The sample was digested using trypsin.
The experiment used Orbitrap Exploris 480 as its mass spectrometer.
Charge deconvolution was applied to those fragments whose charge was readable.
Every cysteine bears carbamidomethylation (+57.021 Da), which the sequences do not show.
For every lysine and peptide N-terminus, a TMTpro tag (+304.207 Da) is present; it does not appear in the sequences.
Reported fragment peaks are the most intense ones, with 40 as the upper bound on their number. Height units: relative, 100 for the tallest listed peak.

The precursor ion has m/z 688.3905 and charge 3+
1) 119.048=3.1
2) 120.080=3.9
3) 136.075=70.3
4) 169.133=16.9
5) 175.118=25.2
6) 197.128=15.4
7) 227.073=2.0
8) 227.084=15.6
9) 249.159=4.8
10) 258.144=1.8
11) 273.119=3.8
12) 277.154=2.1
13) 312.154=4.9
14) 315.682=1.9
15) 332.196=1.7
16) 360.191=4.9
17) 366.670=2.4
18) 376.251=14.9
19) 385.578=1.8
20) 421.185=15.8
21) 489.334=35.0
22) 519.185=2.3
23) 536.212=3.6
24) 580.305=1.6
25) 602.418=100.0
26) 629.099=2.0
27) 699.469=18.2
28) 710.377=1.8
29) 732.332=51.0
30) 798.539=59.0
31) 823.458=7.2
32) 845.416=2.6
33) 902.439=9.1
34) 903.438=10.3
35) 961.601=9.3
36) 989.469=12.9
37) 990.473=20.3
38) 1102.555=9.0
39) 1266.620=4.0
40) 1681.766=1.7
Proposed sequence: AIIPVYLSGLPVDMDR (99%)
Intensity explained: 88%
Cleavages seen: 13 of 15
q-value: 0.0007
Annotated peaks:
1) 119.048=3.1 [n/a]
2) 120.080=3.9 [n/a]
3) 136.075=70.3 [imm(Y)]
4) 169.133=16.9 [internal PV-CO]
5) 175.118=25.2 [y(1)]
6) 197.128=15.4 [internal PV]
7) 227.073=2.0 [n/a]
8) 227.084=15.6 [n/a]
9) 249.159=4.8 [internal YL-CO]
10) 258.144=1.8 [internal LSG]
11) 273.119=3.8 [y(2)-NH3]
12) 277.154=2.1 [internal YL]
13) 312.154=4.9 [internal PVD]
14) 315.682=1.9 [n/a]
15) 332.196=1.7 [n/a]
16) 360.191=4.9 [internal PVY]
17) 366.670=2.4 [y(6)++]
18) 376.251=14.9 [b(1)]
19) 385.578=1.8 [n/a]
20) 421.185=15.8 [y(3)]
21) 489.334=35.0 [b(2)]
22) 519.185=2.3 [y(4)-NH3]
23) 536.212=3.6 [y(4)]
24) 580.305=1.6 [n/a]
25) 602.418=100.0 [b(3)]
26) 629.099=2.0 [n/a]
27) 699.469=18.2 [b(4)]
28) 710.377=1.8 [n/a]
29) 732.332=51.0 [y(6)]
30) 798.539=59.0 [b(5)]
31) 823.458=7.2 [n/a]
32) 845.416=2.6 [y(7)]
33) 902.439=9.1 [y(8)]
34) 903.438=10.3 [y(8) iso1]
35) 961.601=9.3 [b(6)]
36) 989.469=12.9 [y(9)]
37) 990.473=20.3 [n/a]
38) 1102.555=9.0 [y(10)]
39) 1266.620=4.0 [n/a]
40) 1681.766=1.7 [n/a]